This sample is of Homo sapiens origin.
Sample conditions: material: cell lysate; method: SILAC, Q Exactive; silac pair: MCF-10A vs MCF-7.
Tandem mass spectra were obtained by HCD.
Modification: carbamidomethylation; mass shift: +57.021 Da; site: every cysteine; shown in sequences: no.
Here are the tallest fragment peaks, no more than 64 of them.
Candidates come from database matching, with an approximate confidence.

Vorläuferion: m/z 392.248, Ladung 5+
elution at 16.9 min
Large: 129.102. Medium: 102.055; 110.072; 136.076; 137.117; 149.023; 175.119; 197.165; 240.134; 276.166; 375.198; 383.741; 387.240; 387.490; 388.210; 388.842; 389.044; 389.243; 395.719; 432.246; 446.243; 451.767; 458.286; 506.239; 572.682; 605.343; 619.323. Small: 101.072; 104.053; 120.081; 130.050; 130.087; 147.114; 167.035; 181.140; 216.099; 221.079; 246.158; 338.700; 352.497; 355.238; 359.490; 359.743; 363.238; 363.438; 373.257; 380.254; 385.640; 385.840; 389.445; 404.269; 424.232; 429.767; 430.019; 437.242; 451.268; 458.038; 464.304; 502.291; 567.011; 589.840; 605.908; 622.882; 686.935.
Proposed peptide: KISQKKLKKQKLMARE
Confidence: 99%
Molecular formula: C86H161N27O22S
Calculated mass: 1956.2030 Da
Share of listed intensity explained: 31%
Bonds covered: 8 of 15
Protein: Large ribosomal subunit protein uL22 (RPL17, P18621)
Location: 169-184
Organism: Homo sapiens
Order taken from the database: K1-I2, S3-K5, L7-K8, K9-Q10, A14-E16
Assigned peaks:
- 375.198: y3
- 506.239: y4
- 619.323: y5
- 502.291: y8++
- 622.882: y10++
- 686.935: y11++
- 458.286: y11+++
- 572.682: y14+++
- 605.908: b10++
- 404.269: b10+++
- 130.050: y1-H2O
- 388.842: prec-NH3^5
- 101.072: Q immonium
- 102.055: E immonium
- 104.053: M immonium
- 389.044: prec-NH3^5 isotope
- 389.243: prec-NH3^5 2nd isotope
- 389.445: prec-NH3^5 3rd isotope